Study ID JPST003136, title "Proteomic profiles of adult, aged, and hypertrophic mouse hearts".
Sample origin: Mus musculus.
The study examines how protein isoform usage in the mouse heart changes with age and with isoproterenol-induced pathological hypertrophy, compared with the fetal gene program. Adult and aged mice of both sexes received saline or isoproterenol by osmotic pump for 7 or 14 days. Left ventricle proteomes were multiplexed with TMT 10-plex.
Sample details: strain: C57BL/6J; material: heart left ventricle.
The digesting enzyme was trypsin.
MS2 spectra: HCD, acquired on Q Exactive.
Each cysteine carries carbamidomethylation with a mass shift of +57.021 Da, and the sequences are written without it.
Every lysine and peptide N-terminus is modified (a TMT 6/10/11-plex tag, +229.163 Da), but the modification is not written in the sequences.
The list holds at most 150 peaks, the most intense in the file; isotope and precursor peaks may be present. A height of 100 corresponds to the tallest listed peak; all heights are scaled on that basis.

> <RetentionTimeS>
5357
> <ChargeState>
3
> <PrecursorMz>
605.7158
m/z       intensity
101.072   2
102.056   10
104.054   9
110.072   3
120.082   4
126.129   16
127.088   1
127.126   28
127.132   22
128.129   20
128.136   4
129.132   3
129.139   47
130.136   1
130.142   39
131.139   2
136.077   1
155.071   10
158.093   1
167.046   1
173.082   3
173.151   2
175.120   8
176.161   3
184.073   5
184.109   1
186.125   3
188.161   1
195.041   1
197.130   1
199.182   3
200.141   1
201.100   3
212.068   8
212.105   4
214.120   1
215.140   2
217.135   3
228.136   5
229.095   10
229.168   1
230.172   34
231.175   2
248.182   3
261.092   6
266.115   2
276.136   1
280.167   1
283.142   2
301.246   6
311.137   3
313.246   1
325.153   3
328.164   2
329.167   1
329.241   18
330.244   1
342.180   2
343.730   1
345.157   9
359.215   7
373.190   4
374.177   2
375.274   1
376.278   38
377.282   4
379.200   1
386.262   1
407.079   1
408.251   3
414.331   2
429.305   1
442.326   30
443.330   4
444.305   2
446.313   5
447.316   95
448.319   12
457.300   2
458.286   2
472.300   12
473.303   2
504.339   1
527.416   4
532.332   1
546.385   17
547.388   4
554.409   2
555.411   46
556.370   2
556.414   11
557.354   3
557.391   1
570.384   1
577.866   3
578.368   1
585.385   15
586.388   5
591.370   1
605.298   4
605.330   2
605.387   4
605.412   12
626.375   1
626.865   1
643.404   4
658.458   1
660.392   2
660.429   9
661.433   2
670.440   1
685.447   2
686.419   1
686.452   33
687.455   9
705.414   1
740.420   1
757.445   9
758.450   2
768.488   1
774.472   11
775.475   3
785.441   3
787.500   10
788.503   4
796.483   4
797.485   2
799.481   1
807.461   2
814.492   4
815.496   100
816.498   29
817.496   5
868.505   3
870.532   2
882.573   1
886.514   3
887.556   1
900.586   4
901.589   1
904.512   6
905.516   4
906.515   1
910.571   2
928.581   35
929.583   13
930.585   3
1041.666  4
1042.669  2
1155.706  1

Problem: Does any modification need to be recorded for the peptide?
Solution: No reportable modification.

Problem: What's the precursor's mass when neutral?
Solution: 1814.126 Da, where the mass equals 3 times (m/z − 1.00728).

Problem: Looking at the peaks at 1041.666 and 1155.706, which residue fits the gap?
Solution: Difference 114.040, in line with asparagine (N) (residue mass 114.043).

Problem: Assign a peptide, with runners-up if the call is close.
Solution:
1. VLIMELINNVAK: highly likely

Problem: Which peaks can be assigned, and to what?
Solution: 102.06 [imm. E], 104.05 [imm. M], 126.13 [reporter], 127.13 [reporter], 127.13 [reporter], 128.13 [reporter], 128.14 [reporter], 129.13 [reporter], 129.14 [reporter], 130.14 [reporter], 130.14 [reporter], 131.14 [reporter], 186.13 [NV-CO internal], 200.14 [IN-CO internal], 201.10 [NN-CO internal], 214.12 [NV internal], 228.14 [IN internal], 229.10 [NN internal], 230.17 [whole tag], 231.18 [whole tag iso1], 261.09 [ME internal], 301.25 [a1], 328.16 [NNV internal], 329.17 [NNV internal iso1], 329.24 [b1], 330.24 [b1 iso1], 342.18 [INN internal], 374.18 [IME internal], 376.28 [y1], 377.28 [y1 iso1], 414.33 [a2], 429.31 [y2-H2O], 442.33 [b2], 443.33 [b2 iso1], 447.32 [y2], 448.32 [y2 iso1], 527.42 [a3], 546.39 [y3], 547.39 [y3 iso1], 555.41 [b3], 556.41 [b3 iso1], 643.40 [y4-NH3], 658.46 [a4], 660.43 [y4], 661.43 [y4 iso1], 686.45 [b4], 687.46 [b4 iso1], 757.45 [y5-NH3], 758.45 [y5-NH3 iso1], 774.47 [y5], 775.48 [y5 iso1], 787.50 [a5], 788.50 [a5 iso1], 815.50 [b5], 816.50 [b5 iso1], 817.50 [b5 iso2], 870.53 [y6-NH3], 887.56 [y6], 900.59 [a6], 901.59 [a6 iso1], 910.57 [b6-H2O], 928.58 [b6], 929.58 [b6 iso1], 930.59 [b6 iso2], 1041.67 [b7], 1042.67 [b7 iso1], 1155.71 [b8]

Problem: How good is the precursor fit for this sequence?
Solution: The calculated value is m/z 605.7108, and the resulting error is +8.3 ppm.

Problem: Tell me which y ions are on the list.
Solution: y1, y2, y3, y4, y5 and y6.